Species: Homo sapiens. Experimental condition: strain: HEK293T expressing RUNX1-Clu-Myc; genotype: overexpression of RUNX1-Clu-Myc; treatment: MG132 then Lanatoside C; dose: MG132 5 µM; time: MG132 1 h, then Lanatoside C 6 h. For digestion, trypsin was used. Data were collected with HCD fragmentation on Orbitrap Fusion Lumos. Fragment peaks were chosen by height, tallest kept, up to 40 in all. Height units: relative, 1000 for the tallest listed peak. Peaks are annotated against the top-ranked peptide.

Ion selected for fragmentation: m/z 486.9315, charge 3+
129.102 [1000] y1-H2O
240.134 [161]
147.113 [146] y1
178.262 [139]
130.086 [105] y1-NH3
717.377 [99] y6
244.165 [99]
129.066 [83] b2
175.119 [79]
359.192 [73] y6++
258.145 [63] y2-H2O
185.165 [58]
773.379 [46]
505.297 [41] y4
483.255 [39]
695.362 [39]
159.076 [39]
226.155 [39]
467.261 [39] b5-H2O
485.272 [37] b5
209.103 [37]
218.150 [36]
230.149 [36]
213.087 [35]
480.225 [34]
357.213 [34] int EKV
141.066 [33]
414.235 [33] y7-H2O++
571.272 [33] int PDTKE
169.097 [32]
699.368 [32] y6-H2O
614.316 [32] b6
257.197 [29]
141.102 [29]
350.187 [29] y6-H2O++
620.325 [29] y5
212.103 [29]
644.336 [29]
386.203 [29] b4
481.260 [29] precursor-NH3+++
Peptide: AGEKVEKPDTKEK (prob. 99%)
Modified residues: none; Molecular formula: C62H107N17O23; Calculated mass: 1457.7726 Da; Error: +0.1 ppm; Backbone bonds with an ion: 8 of 12; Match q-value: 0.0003; Protein match: Large ribosomal subunit protein eL6 (RPL6, Q02878); Residues: 2-14; Taxon: Homo sapiens